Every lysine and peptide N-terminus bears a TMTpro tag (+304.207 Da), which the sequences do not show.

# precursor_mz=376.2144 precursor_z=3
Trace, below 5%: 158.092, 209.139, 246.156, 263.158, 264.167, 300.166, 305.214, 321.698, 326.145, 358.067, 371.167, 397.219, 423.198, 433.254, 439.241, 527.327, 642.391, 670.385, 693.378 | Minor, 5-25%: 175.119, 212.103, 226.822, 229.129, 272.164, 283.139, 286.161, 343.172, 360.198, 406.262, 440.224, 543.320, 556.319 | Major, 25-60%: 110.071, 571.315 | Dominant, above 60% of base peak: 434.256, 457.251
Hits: {"EHVPNAR": "99%"}
Elemental formula: C42[13C]7H80N14[15N]2O14
Calculated monoisotopic mass: 1125.6215 Da
Mass error: -0.2 ppm
Matched intensity: 90%
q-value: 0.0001
Annotation: {"y4": 457.251, "b1": 434.256, "b2": 571.315, "imm. H": 110.071, "b2^2": 286.161, "a2": 543.320, "y4-NH3": 440.224, "y3": 360.198, "y4^2": 229.129, "y5": 556.319, "int(PN)": 212.103, "a1": 406.262, "y1": 175.119, "int(PNA)": 283.139, "y3-NH3": 343.172, "intact tag": 305.214, "y2": 246.156, "y1-NH3": 158.092, "y6": 693.378, "y4-H2O": 439.241, "a3": 642.391, "b3": 670.385}

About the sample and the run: Digestion enzyme: trypsin. Mass spectrometer used: Orbitrap Fusion Lumos.